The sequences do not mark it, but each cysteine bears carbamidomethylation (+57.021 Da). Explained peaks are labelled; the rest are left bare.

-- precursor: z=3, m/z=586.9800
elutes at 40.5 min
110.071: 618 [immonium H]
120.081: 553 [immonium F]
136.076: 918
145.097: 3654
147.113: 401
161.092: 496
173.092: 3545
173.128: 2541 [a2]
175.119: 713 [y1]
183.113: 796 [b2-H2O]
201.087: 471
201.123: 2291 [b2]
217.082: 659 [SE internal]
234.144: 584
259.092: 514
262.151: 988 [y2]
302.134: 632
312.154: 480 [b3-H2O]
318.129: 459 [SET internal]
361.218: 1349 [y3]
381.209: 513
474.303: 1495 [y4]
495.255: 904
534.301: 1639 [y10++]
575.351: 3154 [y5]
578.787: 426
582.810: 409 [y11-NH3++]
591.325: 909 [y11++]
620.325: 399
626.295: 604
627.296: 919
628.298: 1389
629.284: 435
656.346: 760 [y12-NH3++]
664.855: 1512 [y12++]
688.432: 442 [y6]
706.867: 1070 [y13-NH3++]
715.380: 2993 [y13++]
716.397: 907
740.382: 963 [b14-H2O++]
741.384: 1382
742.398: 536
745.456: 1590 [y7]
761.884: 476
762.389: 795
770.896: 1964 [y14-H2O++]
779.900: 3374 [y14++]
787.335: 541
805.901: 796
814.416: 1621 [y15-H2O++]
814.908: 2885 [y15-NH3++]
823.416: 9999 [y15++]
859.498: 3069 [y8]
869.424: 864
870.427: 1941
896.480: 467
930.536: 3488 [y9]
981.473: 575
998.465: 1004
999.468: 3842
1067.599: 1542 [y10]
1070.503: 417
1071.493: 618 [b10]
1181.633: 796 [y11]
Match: ISETFNHANGLTLVSR (confidence 0.90)
PTMs: none | Explained intensity: 65% | Residues whose order the peaks leave open: none

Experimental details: Organism: Homo sapiens. Which fragmentation method? HCD.